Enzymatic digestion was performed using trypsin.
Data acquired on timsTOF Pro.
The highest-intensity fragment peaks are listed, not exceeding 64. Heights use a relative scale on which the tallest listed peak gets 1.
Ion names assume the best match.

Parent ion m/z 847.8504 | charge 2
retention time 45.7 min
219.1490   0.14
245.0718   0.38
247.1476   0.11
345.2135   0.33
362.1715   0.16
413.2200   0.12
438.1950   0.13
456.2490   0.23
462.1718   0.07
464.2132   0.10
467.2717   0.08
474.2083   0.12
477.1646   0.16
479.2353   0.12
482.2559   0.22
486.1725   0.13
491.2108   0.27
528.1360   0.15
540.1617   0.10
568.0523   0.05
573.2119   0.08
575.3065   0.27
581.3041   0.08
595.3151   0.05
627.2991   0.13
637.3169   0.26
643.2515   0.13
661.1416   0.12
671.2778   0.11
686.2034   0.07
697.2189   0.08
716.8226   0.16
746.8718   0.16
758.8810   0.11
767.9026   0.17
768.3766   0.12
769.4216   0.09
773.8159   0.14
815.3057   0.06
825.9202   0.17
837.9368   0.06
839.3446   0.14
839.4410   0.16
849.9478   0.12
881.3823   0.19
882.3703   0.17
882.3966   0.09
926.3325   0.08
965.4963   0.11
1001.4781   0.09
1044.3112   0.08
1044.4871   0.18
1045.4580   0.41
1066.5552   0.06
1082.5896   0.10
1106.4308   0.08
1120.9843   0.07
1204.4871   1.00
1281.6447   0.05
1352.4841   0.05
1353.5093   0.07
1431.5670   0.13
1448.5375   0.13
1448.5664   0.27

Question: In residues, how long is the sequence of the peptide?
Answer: It contains 13 residues.

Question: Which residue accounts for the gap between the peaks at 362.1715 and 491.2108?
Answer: The gap amounts to 129.0393; the matching residue is glutamate (E) at residue mass 129.0426.

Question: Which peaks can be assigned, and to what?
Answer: 1204.49: y9, 345.21: y3, 491.21: b4, 1448.57: y11, 637.32: y5, 456.25: y4-18, 881.38: y7, 362.17: b3, 839.34: p-17^2, 219.15: a2, 247.15: b2

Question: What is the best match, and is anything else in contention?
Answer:
* FVDEC[Carbamidomethyl]YEDYEPTK | 99%

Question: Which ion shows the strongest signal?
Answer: Ion: y9. m/z: 1204.4871. Corresponds to the last 9 residues (CYEDYEPTK), charge 1+.

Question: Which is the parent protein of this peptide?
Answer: Isoleucine--tRNA ligase (ileS, A0A1M5S454), residues 782 to 794.

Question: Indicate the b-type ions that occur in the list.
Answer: b2, b3 and b4.

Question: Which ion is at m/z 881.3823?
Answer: m/z: 881.3823 | Ion: y7 | Description: the last 7 residues (EDYEPTK), charge 1+